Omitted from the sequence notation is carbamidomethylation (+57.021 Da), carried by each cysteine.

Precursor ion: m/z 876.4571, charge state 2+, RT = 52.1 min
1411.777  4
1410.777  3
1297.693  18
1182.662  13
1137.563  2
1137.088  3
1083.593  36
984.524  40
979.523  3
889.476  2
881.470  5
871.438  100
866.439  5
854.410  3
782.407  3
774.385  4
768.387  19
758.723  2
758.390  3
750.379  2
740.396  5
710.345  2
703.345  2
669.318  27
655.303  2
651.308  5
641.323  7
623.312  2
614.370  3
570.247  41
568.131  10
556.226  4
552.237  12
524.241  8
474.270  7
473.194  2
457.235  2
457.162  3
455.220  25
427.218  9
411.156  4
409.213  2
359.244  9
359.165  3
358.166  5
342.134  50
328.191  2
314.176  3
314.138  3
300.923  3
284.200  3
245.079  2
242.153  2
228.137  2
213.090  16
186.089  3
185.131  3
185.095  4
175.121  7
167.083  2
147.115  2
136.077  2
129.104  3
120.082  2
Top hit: PDEIDVVIPANDDAIR
Confidence: almost certain, 99%
Lower-ranked matches: none in contention
PTMs: none
Molecular formula: C75H122N20O28
Calculated mass: 1750.8737 Da
Mass error: +14.8 ppm
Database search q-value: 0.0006
Observed mass: 1750.900 Da
Termini: one end was not made by the enzyme
Stretches of unproven order: P1-D2, N11-D12, A14-I15
What each peak is:
1411.777  4 <y13 isotope>
1410.777  3 <y13>
1297.693  18 <y12>
1182.662  13 <y11>
1137.563  2 <unknown>
1137.088  3 <unknown>
1083.593  36 <y10>
984.524  40 <y9>
979.523  3 <unknown>
889.476  2 <unknown>
881.470  5 <b8>
871.438  100 <y8>
866.439  5 <unknown>
854.410  3 <y8-NH3>
782.407  3 <unknown>
774.385  4 <y7>
768.387  19 <b7>
758.723  2 <unknown>
758.390  3 <unknown>
750.379  2 <b7-H2O>
740.396  5 <a7>
710.345  2 <unknown>
703.345  2 <y6>
669.318  27 <b6>
655.303  2 <unknown>
651.308  5 <b6-H2O>
641.323  7 <a6>
623.312  2 <unknown>
614.370  3 <unknown>
570.247  41 <b5>
568.131  10 <unknown>
556.226  4 <unknown>
552.237  12 <b5-H2O>
524.241  8 <unknown>
474.270  7 <y4>
473.194  2 <internal-DEID>
457.235  2 <internal-EIDV>
457.162  3 <unknown>
455.220  25 <b4>
427.218  9 <y8-H2O++>
411.156  4 <unknown>
409.213  2 <unknown>
359.244  9 <y3>
359.165  3 <unknown>
358.166  5 <internal-DEI>
342.134  50 <b3>
328.191  2 <internal-IDV>
314.176  3 <internal-DVV>
314.138  3 <a3>
300.923  3 <unknown>
284.200  3 <unknown>
245.079  2 <internal-DE>
242.153  2 <unknown>
228.137  2 <unknown>
213.090  16 <b2>
186.089  3 <internal-AN>
185.131  3 <internal-AI>
185.095  4 <a2>
175.121  7 <y1>
167.083  2 <unknown>
147.115  2 <unknown>
136.077  2 <unknown>
129.104  3 <unknown>
120.082  2 <unknown>

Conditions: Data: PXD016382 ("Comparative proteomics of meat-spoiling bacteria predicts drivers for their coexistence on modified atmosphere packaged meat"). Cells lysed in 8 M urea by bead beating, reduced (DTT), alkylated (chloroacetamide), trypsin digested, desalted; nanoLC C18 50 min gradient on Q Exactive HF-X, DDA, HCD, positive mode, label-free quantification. Conditions of this sample: material: bacterial cells; medium: meat simulation medium; time: exponential growth phase. Enzyme: trypsin. Fragmentation was carried out by HCD, with Q Exactive HF-X as the instrument.